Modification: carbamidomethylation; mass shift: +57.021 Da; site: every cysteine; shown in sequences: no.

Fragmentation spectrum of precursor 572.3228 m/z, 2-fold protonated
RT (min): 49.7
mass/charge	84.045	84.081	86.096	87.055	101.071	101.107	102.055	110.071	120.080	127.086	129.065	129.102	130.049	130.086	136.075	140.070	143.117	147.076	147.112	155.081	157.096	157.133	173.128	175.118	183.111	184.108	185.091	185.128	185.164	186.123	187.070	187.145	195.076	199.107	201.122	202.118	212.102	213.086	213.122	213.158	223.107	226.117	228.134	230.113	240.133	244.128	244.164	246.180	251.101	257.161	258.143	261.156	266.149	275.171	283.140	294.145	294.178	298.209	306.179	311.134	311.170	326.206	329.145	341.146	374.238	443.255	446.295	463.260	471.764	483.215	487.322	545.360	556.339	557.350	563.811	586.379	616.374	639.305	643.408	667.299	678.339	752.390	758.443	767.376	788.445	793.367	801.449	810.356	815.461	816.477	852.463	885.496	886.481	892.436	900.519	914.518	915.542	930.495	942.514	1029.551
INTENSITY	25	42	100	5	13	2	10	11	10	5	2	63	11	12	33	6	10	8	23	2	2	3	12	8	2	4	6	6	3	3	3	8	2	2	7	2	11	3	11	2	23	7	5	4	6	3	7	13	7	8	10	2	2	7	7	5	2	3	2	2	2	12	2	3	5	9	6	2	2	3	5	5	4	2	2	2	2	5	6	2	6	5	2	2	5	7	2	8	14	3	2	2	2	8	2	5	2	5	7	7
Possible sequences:
  QTVGDGVLVQK, secure
Chemical formula: C49H86N14O17; Precursor error: +1.3 ppm; Matched intensity: 48%; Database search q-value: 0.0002; From protein: Succinate--CoA ligase [GDP-forming] subunit beta, mitochondrial (MEDL_56265, A0A8S3UPA7); Protein positions: 124-134; Observed mass: 1142.631 Da; Order taken from the database: Q1-T2, G6-V7
Explained peaks: 147.11 y1; 275.17 y2; 374.24 y3; 487.32 y4; 643.41 y6; 758.44 y7; 815.46 y8; 914.52 y9; 230.11 b2; 129.10 y1-H2O; 130.09 y1-NH3; 257.16 y2-H2O; 258.14 y2-NH3; 212.10 b2-H2O; 213.09 b2-NH3; 311.17 b3-H2O; 483.22 b5-H2O; 639.31 b7-H2O; 752.39 b8-H2O; 101.07 a1; 202.12 a2; 563.81 parent-NH3++; 329.15 int VGDG; 84.05 imm Q-NH3; 84.08 imm K-NH3; 86.10 imm L/I; 101.11 imm K

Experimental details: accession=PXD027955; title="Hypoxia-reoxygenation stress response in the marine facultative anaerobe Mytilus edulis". Species sampled: Mytilus edulis. Digestion of the proteins employed trypsin. Instrument: Q Exactive.